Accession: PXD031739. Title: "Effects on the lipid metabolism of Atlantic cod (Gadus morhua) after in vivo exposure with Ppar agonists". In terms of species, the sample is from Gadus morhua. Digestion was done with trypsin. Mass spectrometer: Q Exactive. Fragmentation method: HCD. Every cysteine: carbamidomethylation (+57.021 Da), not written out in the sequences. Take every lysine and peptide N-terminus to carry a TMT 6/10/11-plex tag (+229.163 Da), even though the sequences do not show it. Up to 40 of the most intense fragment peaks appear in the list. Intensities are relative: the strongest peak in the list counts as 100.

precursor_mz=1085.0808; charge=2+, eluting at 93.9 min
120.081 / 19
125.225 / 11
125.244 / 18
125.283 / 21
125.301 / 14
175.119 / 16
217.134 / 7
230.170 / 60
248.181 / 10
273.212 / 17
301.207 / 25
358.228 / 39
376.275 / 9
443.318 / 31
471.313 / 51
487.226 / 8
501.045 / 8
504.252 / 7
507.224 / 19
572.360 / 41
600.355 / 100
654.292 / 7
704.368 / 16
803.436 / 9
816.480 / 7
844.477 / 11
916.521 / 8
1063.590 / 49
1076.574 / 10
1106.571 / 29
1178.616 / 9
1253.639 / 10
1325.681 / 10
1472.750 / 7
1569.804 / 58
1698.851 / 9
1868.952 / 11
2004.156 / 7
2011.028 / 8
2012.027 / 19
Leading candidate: AGLEPFFDFIVSINNTR, high
Mass error: +0.1 ppm
Order taken from the database: S12-I13, N14-T16
Peak annotations:
120.081 / 19 "imm. F"
125.225 / 11 "none"
125.244 / 18 "none"
125.283 / 21 "none"
125.301 / 14 "none"
175.119 / 16 "y1"
217.134 / 7 "none"
230.170 / 60 "intact tag"
248.181 / 10 "none"
273.212 / 17 "a1"
301.207 / 25 "b1"
358.228 / 39 "b2"
376.275 / 9 "none"
443.318 / 31 "a3"
471.313 / 51 "b3"
487.226 / 8 "y4-NH3"
501.045 / 8 "none"
504.252 / 7 "y4"
507.224 / 19 "int. PFFD"
572.360 / 41 "a4"
600.355 / 100 "b4"
654.292 / 7 "int. PFFDF"
704.368 / 16 "y6"
803.436 / 9 "y7"
816.480 / 7 "a6"
844.477 / 11 "b6"
916.521 / 8 "y8"
1063.590 / 49 "y9"
1076.574 / 10 "p-NH3 2+"
1106.571 / 29 "b8"
1178.616 / 9 "y10"
1253.639 / 10 "b9"
1325.681 / 10 "y11"
1472.750 / 7 "y12"
1569.804 / 58 "y13"
1698.851 / 9 "y14"
1868.952 / 11 "y16"
2004.156 / 7 "none"
2011.028 / 8 "none"
2012.027 / 19 "none"